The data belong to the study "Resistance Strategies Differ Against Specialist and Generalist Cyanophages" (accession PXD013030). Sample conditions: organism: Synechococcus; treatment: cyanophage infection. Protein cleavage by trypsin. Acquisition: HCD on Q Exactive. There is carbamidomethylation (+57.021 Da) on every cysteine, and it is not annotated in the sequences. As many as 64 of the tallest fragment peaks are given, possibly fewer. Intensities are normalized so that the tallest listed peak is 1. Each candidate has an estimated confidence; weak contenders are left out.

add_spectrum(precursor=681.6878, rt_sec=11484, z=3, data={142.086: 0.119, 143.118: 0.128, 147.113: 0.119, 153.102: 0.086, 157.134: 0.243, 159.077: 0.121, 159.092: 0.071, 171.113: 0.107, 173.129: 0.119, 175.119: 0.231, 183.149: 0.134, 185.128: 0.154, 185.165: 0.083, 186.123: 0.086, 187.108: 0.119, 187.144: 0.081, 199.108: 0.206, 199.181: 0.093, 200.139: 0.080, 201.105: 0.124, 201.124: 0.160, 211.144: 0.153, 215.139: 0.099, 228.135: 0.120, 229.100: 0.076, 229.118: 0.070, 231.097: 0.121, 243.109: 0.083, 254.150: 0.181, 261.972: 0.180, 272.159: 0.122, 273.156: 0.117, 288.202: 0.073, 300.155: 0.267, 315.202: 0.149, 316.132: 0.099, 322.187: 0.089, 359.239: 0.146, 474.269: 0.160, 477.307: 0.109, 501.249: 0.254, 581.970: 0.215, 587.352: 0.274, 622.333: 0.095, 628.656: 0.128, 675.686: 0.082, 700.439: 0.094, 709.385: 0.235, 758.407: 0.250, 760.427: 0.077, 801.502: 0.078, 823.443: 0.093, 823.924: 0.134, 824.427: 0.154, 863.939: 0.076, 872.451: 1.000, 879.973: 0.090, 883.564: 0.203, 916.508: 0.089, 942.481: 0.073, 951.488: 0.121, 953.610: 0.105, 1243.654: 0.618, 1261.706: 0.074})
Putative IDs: {"[+42.0106]-VGTPMSGKPTEDTLIDALR": 0.99}
Formula: C87H147N23O31S | Calculated mass: 2042.0354 Da | Precursor error: +3.0 ppm | Bond coverage: 13 of 18 | Observed mass: 2042.042 Da | Order not fixed by the main ion series: S6-K8, P9-E11, D12-T13
Fragment matches: 175.119 (y1), 288.202 (y2), 359.239 (y3), 474.269 (y4), 587.352 (y5), 700.439 (y6), 916.508 (y8), 1243.654 (y11), 622.333 (y11++), 758.407 (y14++), 823.924 (y15++), 872.451 (y16++), 581.970 (y16+++), 951.488 (y18++), 142.086 (b1), 199.108 (b2), 300.155 (b3), 863.939 (y16-NH3++), 942.481 (y18-H2O++), 171.113 (a2), 272.159 (a3), 675.686 (precursor-H2O+++), 157.134 (int AL-CO), 159.077 (int GT), 185.128 (int AL), 186.123 (int GK), 187.144 (int TL-CO), 201.105 (int PM-CO), 201.124 (int ID-CO), 215.139 (int TL), 229.100 (int PM), 229.118 (int ID), 231.097 (int TE), 273.156 (int SGK), 316.132 (int PMS), 501.249 (int PMSGK), 824.427 (y15++ 13C)